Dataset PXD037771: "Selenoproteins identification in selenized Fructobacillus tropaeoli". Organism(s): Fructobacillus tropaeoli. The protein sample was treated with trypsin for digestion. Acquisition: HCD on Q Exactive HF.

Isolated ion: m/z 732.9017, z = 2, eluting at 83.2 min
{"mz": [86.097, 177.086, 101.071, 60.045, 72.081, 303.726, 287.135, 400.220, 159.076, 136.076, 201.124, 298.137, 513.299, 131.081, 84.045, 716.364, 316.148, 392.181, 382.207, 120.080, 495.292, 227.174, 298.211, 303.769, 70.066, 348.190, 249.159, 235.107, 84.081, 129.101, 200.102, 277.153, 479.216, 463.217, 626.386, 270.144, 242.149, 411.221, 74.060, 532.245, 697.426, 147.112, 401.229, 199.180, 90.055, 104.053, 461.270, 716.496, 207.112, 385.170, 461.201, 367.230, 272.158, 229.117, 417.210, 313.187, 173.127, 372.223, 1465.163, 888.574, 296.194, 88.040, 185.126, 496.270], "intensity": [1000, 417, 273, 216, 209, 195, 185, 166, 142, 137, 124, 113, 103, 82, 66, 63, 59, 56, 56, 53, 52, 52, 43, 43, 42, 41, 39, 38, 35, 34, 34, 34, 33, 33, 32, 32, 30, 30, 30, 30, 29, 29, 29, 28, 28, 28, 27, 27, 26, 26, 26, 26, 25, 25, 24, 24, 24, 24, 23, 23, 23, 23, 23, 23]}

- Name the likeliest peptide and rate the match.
  SAQLLLAYLDSLSA
Certainty: confident, 99%

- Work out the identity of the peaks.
  60.05: a1; 84.05: imm(Q-NH3); 86.10: imm(L/I); 88.04: imm(D); 90.06: y1; 101.07: imm(Q); 131.08: a2; 136.08: imm(Y); 159.08: b2; 173.13: SL-CO internal; 177.09: y2; 185.13: LA internal; 199.18: LL-CO internal; 200.10: AQ internal; 201.12: SL internal; 207.11: AY-CO internal; 227.17: LL internal; 229.12: LD internal; 235.11: AY internal; 242.15: QL internal; 249.16: YL-CO internal; 272.16: y3-H2O; 277.15: YL internal; 287.14: b3; 298.14: LDS-H2O internal; 298.21: LLA internal; 313.19: AQL internal; 316.15: LDS internal; 348.19: LAY internal; 372.22: a4; 382.21: b4-H2O; 392.18: YLD internal; 400.22: b4; 463.22: AYLD internal; 479.22: YLDS internal; 495.29: b5-H2O; 496.27: b5-NH3; 513.30: b5; 626.39: b6; 697.43: b7

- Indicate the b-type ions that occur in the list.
  b2, b3, b4, b5, b6 and b7.

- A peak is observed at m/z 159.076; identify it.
  The ion b2 accounts for m/z 159.076: the first 2 residues (SA), charge 1+.